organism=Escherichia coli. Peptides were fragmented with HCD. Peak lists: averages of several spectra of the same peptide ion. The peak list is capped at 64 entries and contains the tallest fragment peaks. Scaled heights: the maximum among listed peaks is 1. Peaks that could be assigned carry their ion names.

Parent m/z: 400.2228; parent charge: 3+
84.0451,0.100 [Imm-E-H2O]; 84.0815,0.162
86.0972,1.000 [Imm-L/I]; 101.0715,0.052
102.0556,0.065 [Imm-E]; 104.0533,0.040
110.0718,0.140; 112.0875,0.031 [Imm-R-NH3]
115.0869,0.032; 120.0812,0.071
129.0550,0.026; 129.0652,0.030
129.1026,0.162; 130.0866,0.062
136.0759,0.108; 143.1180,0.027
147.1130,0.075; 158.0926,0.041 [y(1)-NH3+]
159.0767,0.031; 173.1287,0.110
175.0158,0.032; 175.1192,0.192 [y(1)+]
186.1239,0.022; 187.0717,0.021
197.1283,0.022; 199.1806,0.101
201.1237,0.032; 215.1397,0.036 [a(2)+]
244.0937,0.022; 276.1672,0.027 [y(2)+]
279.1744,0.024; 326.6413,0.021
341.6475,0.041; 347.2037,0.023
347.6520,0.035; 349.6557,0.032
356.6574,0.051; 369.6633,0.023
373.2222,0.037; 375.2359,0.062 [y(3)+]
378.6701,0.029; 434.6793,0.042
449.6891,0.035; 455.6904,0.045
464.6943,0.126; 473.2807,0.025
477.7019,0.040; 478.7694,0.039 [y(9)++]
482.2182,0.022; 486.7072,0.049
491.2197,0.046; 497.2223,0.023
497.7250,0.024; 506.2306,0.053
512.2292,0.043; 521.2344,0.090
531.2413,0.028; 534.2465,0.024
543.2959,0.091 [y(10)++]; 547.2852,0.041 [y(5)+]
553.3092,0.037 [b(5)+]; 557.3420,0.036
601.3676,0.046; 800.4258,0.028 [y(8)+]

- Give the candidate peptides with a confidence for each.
  IERPGVGDVTR
Confidence: confident, 99%

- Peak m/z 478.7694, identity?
  The identity of the m/z 478.7694 peak is y(9)++: the last 9 residues (RPGVGDVTR), charge 2+.